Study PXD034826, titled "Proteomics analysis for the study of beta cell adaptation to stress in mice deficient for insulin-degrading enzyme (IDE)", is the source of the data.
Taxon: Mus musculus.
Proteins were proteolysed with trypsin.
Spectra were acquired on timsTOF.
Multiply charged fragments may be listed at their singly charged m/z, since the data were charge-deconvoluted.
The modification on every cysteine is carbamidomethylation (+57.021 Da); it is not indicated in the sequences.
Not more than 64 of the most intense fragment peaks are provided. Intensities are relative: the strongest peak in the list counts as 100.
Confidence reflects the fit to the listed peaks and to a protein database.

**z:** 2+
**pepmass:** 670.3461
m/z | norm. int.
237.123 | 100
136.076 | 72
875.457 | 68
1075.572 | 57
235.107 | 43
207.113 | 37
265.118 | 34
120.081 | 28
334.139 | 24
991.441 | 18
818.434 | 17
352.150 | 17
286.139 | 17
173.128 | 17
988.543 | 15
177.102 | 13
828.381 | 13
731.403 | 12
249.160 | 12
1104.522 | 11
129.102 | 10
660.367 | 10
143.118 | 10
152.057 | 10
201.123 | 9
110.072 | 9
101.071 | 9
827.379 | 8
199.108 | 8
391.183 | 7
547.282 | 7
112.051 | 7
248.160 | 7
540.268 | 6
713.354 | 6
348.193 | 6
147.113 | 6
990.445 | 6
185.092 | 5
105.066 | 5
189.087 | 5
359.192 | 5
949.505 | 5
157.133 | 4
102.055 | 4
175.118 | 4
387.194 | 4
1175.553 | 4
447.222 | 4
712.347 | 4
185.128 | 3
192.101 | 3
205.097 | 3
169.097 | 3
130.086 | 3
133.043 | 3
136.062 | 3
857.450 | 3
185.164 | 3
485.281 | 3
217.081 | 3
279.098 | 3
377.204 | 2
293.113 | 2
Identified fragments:
y4+: 391.183
y5+: 547.282
y6+: 660.367
y7+: 731.403
y8+: 818.434
y9+: 875.457
y10+: 988.543
y11+: 1075.572
b2+: 265.118
b3+: 352.150
b9+: 949.505
y2-H2O+: 189.087
y9-H2O+: 857.450
b3-H2O+: 334.139
b4-H2O+: 447.222
a2+: 237.123
int(AL-CO): 157.133
int(SL-CO): 173.128
int(PS): 185.092
int(AL): 185.128
int(SL): 201.123
int(PST): 286.139
Y immonium: 136.076
Likeliest peptide: TYSLGSALRPSTS 99%
Elemental formula: C57H94N16O21
Calculated monoisotopic mass: 1338.6779 Da
Mass error: -0.2 ppm
Organism: Mus musculus
Neutral mass: 1338.678 Da
Residues the ladder does not order: T1-Y2, P10-S13